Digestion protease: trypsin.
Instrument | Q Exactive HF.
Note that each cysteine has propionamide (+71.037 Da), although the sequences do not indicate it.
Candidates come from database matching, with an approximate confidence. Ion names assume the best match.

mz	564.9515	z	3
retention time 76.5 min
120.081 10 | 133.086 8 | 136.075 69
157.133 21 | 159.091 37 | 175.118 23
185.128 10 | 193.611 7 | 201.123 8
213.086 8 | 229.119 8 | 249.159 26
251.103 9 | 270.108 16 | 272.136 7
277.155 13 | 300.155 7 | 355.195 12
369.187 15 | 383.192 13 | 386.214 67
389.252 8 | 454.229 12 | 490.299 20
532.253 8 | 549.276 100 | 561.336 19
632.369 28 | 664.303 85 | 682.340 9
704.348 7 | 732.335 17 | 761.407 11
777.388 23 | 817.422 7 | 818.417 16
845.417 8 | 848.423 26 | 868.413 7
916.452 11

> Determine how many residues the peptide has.
The peptide has 14 residues.

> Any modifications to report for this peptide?
Yes, it carries deamidation on N5.

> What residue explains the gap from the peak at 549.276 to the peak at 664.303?
A residue mass of 115.027, that of aspartate (D), matches the observed gap of 115.027.

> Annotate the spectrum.
175.118 y1, 386.214 y3, 193.611 y3 2+, 549.276 y4, 664.303 y5, 777.388 y6, 848.423 y7, 277.155 b2, 732.335 b6, 845.417 b7, 916.452 b8, 272.136 y2-NH3, 369.187 y3-NH3, 532.253 y4-NH3, 249.159 a2, 817.422 a7, 157.133 int. LA-CO, 185.128 int. LA, 201.123 int. LD-CO, 213.086 int. PN(deam), 229.119 int. LD, 270.108 int. PN(deam)G, 300.155 int. ALD, 383.192 int. PN(deam)GL, 454.229 int. PN(deam)GLA, 136.075 immonium Y, 159.091 immonium W

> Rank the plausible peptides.
IYWPN(deam)GLALDYPNR [90%]